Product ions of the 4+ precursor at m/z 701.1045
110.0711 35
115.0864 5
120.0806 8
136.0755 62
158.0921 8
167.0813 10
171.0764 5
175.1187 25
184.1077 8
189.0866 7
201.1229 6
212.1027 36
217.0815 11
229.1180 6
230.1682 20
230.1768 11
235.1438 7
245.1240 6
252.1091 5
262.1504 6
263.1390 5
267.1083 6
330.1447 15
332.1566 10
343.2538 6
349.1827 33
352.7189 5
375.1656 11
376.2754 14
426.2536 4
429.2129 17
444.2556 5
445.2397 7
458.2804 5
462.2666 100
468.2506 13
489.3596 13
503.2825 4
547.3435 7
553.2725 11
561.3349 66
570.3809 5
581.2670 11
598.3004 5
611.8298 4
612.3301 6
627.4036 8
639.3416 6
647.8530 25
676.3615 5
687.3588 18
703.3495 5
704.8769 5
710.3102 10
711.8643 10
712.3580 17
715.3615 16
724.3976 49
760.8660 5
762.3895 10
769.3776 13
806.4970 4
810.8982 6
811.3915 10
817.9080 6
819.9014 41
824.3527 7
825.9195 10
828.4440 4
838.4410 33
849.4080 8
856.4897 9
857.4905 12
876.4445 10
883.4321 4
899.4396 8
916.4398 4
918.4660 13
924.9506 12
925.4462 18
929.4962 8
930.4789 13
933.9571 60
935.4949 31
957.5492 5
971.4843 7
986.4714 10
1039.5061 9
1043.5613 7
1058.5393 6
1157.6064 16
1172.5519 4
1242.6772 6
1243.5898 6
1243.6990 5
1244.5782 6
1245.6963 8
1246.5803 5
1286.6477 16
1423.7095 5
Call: TDLNHENLK[+229.1629]GGDDLDPNYVLSSR
Probability correct: 0.99
Lower-ranked matches: -
Molecular formula: C116[13C]4H190N33[15N]O43; Calculated monoisotopic mass: 2800.3831 Da; Error: +2.1 ppm; Cleavages seen: 18 of 22; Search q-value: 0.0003; Protein match: Creatine kinase M-type (Ckm, P07310); Residues: 108-130; Taxon: Mus musculus; Measured neutral mass: 2800.389 Da; Stretches of unproven order: T1-D2, L3-H5, L8-K9
Peak assignments:
ion	m/z
immonium H	110.07
immonium Y	136.08
y1-17	158.09
y1	175.12
internal PN-28	184.11
a2	189.09
internal LS	201.12
internal PN	212.10
b2	217.08
internal DL	229.12
intact tag	230.17
internal YV-28	235.14
y2-17	245.12
internal NH	252.11
y2	262.15
internal YV	263.14
internal HE	267.11
y3-17	332.16
y3	349.18
internal PNY	375.17
y4-18	444.26
y4-17	445.24
y4	462.27
y8(2+)	468.25
a5	553.27
y5	561.33
b5	581.27
b9-17(2+)	639.34
b9(2+)	647.85
b10(2+)	676.36
b11(2+)	704.88
b6	710.31
y6	724.40
b12(2+)	762.39
b13-18(2+)	810.90
b13-17(2+)	811.39
b13(2+)	819.90
b7	824.35
y7	838.44
b14(2+)	876.44
y8-17	918.47
b15-18(2+)	924.95
b15-17(2+)	925.45
b15(2+)	933.96
y8	935.49
b17(2+)	1039.51

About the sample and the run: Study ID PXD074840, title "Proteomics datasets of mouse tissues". This one is from Mus musculus. Sample conditions: strain: C57BL/6N; sex: male and female mixed in TMT set. Cleavage enzyme: trypsin. Spectra were recorded on Orbitrap Exploris 240 using HCD fragmentation.